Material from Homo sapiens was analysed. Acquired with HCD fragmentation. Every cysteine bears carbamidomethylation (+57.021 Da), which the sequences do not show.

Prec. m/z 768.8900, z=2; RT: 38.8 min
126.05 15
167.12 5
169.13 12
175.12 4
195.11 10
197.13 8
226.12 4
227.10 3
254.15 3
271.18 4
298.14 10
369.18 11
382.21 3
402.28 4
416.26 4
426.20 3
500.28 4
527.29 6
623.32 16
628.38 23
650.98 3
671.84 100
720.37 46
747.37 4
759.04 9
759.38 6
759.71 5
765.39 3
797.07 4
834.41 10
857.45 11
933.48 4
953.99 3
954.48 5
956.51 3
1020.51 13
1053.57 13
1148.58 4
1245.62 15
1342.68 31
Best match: PPPPQSVSMAEQLR (confidence 0.90)
Modified residues: none | Intensity explained: 62% | Bonds covered: 10 of 13 | From protein: SHC-transforming protein 1 (SHC1, P29353) | Position in protein: 471-484 | Species: Homo sapiens | Precursor neutral mass: 1535.765 Da
Marked peaks: 671.84 [y12++], 720.37 [y13++], 1342.68 [y12], 623.32 [y11++], 1245.62 [y11], 1020.51 [y9], 834.41 [y7], 195.11 [b2], 167.12 [a2], 175.12 [y1], 226.12 [int. PQ], 416.26 [y3], 271.18 [y2-NH3], 933.48 [y8], 1148.58 [y10], 747.37 [y6]